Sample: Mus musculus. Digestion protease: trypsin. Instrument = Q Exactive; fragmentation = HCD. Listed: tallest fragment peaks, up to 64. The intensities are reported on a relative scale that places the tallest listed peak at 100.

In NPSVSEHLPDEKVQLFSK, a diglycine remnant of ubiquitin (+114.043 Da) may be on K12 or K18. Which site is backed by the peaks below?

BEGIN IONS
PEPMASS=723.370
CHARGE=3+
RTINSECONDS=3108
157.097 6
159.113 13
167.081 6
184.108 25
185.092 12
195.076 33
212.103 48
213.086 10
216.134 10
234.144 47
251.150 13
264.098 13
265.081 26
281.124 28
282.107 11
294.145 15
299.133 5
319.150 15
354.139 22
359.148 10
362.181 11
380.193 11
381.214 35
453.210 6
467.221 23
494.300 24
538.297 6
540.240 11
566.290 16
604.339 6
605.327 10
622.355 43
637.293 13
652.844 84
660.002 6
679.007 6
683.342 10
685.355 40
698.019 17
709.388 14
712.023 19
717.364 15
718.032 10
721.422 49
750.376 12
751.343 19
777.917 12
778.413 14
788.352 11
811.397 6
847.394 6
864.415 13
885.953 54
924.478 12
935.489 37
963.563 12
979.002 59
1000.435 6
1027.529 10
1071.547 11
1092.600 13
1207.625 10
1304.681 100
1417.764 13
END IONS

A fit to y2 at 234.144, y5 at 622.355 and y6 at 721.422 is obtained with K12 and not with K18. Assigned site K12: NPSVSEHLPDEK(gg)VQLFSK.

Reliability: very high
Matched peaks: y10 at 1304.681, y10^2 at 652.844, y16^2 at 979.002, y14^2 at 885.953, y6 at 721.422, b2 at 212.103, y2 at 234.144, y5 at 622.355, y17^3 at 685.355, y15^2 at 935.489, y3 at 381.214, b2-17 at 195.076, b3-18 at 281.124, a2 at 184.108, y4 at 494.300, b5-18 at 467.221, int(SEH) at 354.139, b7 at 751.343, precursor-18^3 at 717.364, y11^2 at 709.388, y12^2+i at 778.413, int(PSVSEH) at 637.293, y11 at 1417.764, b8 at 864.415, int(HL) at 251.150, y8 at 1092.600, y12^2 at 777.917, int(PS) at 185.092, y7 at 963.563, b4-18 at 380.193, b3-17 at 282.107, y5-17 at 605.327, int(PD) at 213.086, y9 at 1207.625, y17^2 at 1027.529, y2-18 at 216.134, b8-17 at 847.394, int(PDEK(gg)VQ) at 811.397, int(PS-28) at 157.097, y5-18 at 604.339, y8-17^2 at 538.297, int(PS-18) at 167.081, int(VSEH) at 453.210, b3 at 299.133